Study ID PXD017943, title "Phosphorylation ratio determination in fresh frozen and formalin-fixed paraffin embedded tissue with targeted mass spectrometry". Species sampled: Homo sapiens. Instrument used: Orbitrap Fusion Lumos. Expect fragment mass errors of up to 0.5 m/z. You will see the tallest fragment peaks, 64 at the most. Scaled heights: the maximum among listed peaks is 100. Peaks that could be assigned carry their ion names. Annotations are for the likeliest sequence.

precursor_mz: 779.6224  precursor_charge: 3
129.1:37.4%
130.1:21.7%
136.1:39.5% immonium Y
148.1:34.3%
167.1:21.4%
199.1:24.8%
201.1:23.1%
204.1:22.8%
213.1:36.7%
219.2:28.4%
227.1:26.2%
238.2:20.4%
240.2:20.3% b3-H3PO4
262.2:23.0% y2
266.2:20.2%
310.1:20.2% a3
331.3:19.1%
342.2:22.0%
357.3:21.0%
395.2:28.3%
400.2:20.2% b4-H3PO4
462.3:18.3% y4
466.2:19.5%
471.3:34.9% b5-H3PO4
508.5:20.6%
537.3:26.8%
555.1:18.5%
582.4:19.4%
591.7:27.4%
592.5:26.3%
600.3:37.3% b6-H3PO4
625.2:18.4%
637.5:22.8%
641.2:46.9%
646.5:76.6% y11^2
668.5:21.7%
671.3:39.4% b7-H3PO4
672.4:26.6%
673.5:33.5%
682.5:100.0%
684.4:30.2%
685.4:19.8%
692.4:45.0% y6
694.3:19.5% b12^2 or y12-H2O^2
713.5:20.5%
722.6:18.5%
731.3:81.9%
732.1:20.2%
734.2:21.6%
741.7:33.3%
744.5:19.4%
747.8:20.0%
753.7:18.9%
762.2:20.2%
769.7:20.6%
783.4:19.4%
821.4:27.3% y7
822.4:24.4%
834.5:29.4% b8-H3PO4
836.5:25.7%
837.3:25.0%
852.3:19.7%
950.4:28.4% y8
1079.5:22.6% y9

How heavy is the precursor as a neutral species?
It comes to 2335.845 Da, via (m/z − 1.00728) × 3.

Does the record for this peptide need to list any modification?
Yes, list phosphorylation on S2 and carbamidomethylation on C4.

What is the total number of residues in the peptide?
The peptide has 20 residues.

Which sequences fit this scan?
* AS(ph)VC(cam)AEAYNPDEEEDDAESR: 0.99

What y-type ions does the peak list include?
y2, y4, y6, y7, y8, y9 and y11.

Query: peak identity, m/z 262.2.
The peak at m/z 262.2 is assigned to y2, which represents the last 2 residues (SR), charge 1+.

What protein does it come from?
cAMP-dependent protein kinase type II-beta regulatory subunit (PRKAR2B, P31323), residues 113 to 132.